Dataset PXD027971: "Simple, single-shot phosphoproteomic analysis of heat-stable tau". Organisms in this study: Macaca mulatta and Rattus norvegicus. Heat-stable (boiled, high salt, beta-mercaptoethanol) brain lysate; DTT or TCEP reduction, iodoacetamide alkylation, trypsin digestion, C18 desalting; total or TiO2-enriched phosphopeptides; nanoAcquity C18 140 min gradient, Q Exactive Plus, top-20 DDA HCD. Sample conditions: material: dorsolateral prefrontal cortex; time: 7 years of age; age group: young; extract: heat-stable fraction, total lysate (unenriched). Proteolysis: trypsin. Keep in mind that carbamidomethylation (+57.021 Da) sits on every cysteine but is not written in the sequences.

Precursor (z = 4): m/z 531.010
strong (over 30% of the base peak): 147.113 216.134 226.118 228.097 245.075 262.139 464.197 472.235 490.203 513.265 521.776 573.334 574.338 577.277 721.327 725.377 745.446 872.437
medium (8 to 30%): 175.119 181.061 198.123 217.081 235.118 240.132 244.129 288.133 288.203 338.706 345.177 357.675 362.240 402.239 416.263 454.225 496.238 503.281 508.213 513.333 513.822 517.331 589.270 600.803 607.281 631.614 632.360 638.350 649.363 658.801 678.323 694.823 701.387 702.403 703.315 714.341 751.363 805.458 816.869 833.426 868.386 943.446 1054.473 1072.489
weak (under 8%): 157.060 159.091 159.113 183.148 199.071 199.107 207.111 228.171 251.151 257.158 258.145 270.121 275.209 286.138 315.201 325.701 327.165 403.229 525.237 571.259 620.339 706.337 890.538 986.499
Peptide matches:
#1 VKDEFSVDKEASAHISDDK at M+1 - 90%
Chemical formula: C90H142N24O35; Calculated mass: 2119.0069 Da; Matched intensity: 30%; Observed mass: 2120.011 Da (M+1 peak)
Fragment matches:
ion	m/z
y1	147.113
b2	228.171
y2-H2O	244.129
y2	262.139
a3	315.201
y6^2+	357.675
b4-H2O	454.225
y4	464.197
b4	472.235
y5	577.277
y11^2+	600.803
y17^3+	631.614
b6	706.337
y6	714.341
y14^2+	751.363
b16^2+	872.437
y9	943.446
y10-H2O	1054.473
y10	1072.489
Another precursor seems to contribute: HPDASVNFSEFSKK (3+), giving b2 235.118, y2 275.209, y3 362.240, b5 508.213, b6 607.281, y5 638.350, b7 721.327, y6 725.377